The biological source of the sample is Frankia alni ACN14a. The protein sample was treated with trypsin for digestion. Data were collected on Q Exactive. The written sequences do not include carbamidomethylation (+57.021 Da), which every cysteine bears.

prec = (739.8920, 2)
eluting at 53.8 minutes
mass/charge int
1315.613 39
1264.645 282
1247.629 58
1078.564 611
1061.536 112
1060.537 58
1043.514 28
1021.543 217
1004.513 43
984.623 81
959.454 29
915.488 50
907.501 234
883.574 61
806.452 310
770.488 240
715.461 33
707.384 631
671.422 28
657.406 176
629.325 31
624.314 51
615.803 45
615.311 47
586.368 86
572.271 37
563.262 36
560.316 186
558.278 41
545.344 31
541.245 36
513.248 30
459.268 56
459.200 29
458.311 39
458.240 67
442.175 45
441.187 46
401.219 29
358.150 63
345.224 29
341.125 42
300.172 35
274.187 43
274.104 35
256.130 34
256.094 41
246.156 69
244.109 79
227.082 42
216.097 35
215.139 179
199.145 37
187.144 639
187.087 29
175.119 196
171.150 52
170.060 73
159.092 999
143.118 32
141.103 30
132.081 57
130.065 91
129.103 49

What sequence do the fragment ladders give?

The neutral mass is 1477.769 Da for the 2+ precursor at m/z 739.8920.

y ions read from the C-terminal end; the starting point is water plus a proton (19.018):
y1 175.119: +156.101 = R
y2 246.156: +71.037 = A
y3 345.224: +99.068 = V
y4 459.268: +114.044 = N
y5 560.316: +101.048 = T
y6 707.384: +147.068 = F
y7 806.452: +99.068 = V
y8 907.501: +101.049 = T
y9 1021.543: +114.042 = N
y10 1078.564: +57.021 = G
y11 1264.645: +186.081 = W
MH+ exceeds the last y ion by 214.13, corresponding to a gap consistent with L/I + T

Starting from a proton (1.007), the b series reads from the N-terminus:
b2 215.139: +214.132 = a gap consistent with L/I + T
b3 401.219: +186.080 = W
b4 458.240: +57.021 = G

That gives {214.132}WGNTVFTNVAR; these steps do not settle the rest.

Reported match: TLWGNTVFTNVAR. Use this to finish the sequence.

214.132 Da is TL, whose residues add up to 214.132.
Its calculated mass is 1477.768 Da, and the precursor gives 1477.769.

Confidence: very high, 99%
Peak assignments: 159.092 (Imm-W) | 175.119 (y1+) | 187.144 (a2+) | 215.139 (b2+) | 216.097 (int. NT) | 244.109 (int. WG) | 246.156 (y2+) | 300.172 (int. LW) | 345.224 (y3+) | 358.150 (int. WGN) | 401.219 (b3+) | 458.240 (b4+) | 459.200 (int. WGNT) | 459.268 (y4+) | 560.316 (y5+) | 624.314 (y11-NH3++) | 707.384 (y6+) | 806.452 (y7+) | 907.501 (y8+) | 1004.513 (y9-NH3+) | 1021.543 (y9+) | 1061.536 (y10-NH3+) | 1078.564 (y10+) | 1247.629 (y11-NH3+) | 1264.645 (y11+)
Probably mixed in: KTNDVAGDGTTTATILAQALVR/3 at m/z 739.40, with 274.187 (y2+) | 458.311 (y4+) | 586.368 (y5+) | 629.325 (b6+) | 657.406 (y6+) | 770.488 (y7+) | 883.574 (y8+) | 984.623 (y9+)